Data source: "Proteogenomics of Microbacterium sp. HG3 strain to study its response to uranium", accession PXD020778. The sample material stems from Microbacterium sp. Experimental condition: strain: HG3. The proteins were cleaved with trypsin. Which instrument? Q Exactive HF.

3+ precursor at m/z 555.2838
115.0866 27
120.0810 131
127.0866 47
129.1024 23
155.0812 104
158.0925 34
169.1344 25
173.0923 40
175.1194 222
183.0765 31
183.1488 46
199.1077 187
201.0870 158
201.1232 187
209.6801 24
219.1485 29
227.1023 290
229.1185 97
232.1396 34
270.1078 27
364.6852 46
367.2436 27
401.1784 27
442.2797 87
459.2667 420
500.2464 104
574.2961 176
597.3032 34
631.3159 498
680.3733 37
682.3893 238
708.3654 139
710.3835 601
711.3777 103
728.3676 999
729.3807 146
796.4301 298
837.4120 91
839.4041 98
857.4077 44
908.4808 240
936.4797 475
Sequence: VEDRPLPEPGDGQVR
ID confidence: 99%
Modifications: none | Error: -1.8 ppm | Matched intensity: 78% | Bond coverage: 10 of 14 | Stretches of unproven order: V1-E2, D3-R4, G12-V14
Peaks accounted for: 728.37 = y7; 710.38 = b6; 631.32 = y6; 936.48 = b8; 459.27 = y4; 227.10 = int(PE); 908.48 = a8; 682.39 = a6; 175.12 = y1; 201.12 = a2; 199.11 = int(PE-CO); 574.30 = y5; 500.25 = b4; 155.08 = int(PG); 839.40 = y8-H2O; 229.12 = b2; 127.09 = int(PG-CO); 364.69 = y7++; 857.41 = y8; 158.09 = y1-NH3; 597.30 = b5; 401.18 = int(EDR); 367.24 = int(RPL); 270.11 = int(PGD)